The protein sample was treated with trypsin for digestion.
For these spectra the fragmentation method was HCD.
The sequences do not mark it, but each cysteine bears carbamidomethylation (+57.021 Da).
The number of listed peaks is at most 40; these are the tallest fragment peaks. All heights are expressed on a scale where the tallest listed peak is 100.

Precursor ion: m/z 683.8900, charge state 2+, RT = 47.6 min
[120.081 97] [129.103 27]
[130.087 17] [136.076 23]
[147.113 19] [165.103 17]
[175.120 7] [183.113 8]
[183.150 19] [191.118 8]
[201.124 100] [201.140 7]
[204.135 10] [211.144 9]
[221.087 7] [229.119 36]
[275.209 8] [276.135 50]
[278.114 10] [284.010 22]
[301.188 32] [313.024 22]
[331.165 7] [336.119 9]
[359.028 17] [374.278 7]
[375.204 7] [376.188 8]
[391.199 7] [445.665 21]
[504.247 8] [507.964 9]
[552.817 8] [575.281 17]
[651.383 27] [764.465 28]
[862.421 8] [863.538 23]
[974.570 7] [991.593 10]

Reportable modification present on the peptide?
Negative.

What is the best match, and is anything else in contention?
* DLFQVIYNVKK [0.99]

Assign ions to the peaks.
120.08 [Imm-F], 129.10 [y_1-H2O], 130.09 [y_1-NH3], 136.08 [Imm-Y], 147.11 [y_1], 201.12 [a_2], 229.12 [b_2], 275.21 [y_2], 276.14 [int. FQ], 278.11 [int. YN], 374.28 [y_3], 375.20 [int. FQV], 376.19 [b_3], 391.20 [int. IYN], 504.25 [b_4], 651.38 [y_5], 764.47 [y_6], 863.54 [y_7], 974.57 [y_8-NH3], 991.59 [y_8]

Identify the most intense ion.
m/z 201.124: a_2, the first 2 residues (DL), charge 1+, minus CO.

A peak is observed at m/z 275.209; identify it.
The peak at m/z 275.209 is assigned to y_2, which represents the last 2 residues (KK), charge 1+.